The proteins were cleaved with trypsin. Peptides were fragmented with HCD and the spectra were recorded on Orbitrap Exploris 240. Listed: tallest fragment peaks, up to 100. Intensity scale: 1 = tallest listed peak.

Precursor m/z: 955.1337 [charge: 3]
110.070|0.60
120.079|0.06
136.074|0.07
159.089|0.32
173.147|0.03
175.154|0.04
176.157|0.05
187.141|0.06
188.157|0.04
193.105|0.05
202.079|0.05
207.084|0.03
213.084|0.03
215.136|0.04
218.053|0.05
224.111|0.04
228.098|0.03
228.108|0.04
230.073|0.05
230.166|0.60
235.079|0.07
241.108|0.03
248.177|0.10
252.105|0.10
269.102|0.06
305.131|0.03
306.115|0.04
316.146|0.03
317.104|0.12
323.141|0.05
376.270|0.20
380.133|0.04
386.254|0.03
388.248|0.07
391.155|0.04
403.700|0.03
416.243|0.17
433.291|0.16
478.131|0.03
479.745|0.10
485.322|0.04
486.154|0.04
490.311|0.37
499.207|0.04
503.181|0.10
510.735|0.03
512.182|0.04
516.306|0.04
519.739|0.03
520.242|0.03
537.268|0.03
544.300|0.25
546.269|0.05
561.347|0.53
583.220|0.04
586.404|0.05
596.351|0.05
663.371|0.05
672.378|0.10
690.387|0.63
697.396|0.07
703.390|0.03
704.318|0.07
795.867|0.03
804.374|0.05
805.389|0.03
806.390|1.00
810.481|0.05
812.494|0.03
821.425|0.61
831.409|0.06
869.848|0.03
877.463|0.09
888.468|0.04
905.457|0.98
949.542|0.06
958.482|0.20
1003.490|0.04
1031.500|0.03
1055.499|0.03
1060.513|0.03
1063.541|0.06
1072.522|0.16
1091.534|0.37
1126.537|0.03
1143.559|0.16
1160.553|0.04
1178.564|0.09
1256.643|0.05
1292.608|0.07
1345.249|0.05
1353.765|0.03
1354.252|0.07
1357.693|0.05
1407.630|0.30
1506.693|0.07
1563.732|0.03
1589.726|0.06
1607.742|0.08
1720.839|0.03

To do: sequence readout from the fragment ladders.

The precursor, m/z 955.1337 with charge state 3+, has neutral mass 2862.379 Da.

Starting from water plus a proton (19.018), the y series reads from the C-terminus:
y1 376.270: +357.252 = K(+229.16)
y2 433.291: +57.021 = G
y3 490.311: +57.020 = G
y4 561.347: +71.036 = A
y5 690.387: +129.040 = E
y6 821.425: +131.038 = M
y7 958.482: +137.057 = H
y8 1072.522: +114.040 = N
y9 1143.559: +71.037 = A
y10 1256.643: +113.084 = L/I
y11 1357.693: +101.050 = T
How far from the last y ion to MH+? 1505.69 = residues left unassigned

The b series is read from the N-terminus and starts from a proton (1.007):
b1 416.243: +415.236 = W with the terminal +229.16
b2 544.300: +128.057 = Q
b4 806.390: +262.090 = possibly D + F, or M + M (order not shown)
b5 905.457: +99.067 = V
b6 1091.534: +186.077 = W
b7 1178.564: +87.030 = S
b8 1292.608: +114.044 = N
b9 1407.630: +115.022 = D
b10 1506.693: +99.063 = V
b11 1607.742: +101.049 = T
b12 1720.839: +113.097 = L/I

What the steps support is [TMT6plex]-WQ(262.090 Da)VWSNDVTLANHMEAGGK[TMT6plex]; they leave the rest open. L stands for leucine or isoleucine, which have the same mass.

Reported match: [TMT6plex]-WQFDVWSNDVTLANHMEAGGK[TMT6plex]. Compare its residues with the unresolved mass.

262.090 = FD (calculated 262.095)
The whole peptide comes to 2862.416 Da, against 2862.379 measured.

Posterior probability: 99%
Peak annotations:
376.270	y1
433.291	y2
490.311	y3
561.347	y4
690.387	y5
821.425	y6
958.482	y7
479.745	y7++
1072.522	y8
1143.559	y9
1256.643	y10
1357.693	y11
1160.553	y19++
416.243	b1
544.300	b2
806.390	b4
905.457	b5
1091.534	b6
1178.564	b7
1292.608	b8
1407.630	b9
1506.693	b10
1607.742	b11
1720.839	b12
672.378	y5-H2O
1055.499	y8-NH3
1126.537	y9-NH3
1589.726	b11-H2O
388.248	a1
516.306	a2
663.371	a3
877.463	a5
1063.541	a6
187.141	internal TL-CO
202.079	internal SN
215.136	internal TL
224.111	internal NH-CO
230.073	internal ND
241.108	internal HM-CO
252.105	internal NH
269.102	internal HM
316.146	internal DVT
317.104	internal SND
323.141	internal ANH
391.155	internal QFD
503.181	internal WSND
512.182	internal NHME
110.070	imm(H)
120.079	imm(F)
159.089	imm(W)
230.166	cleaved tag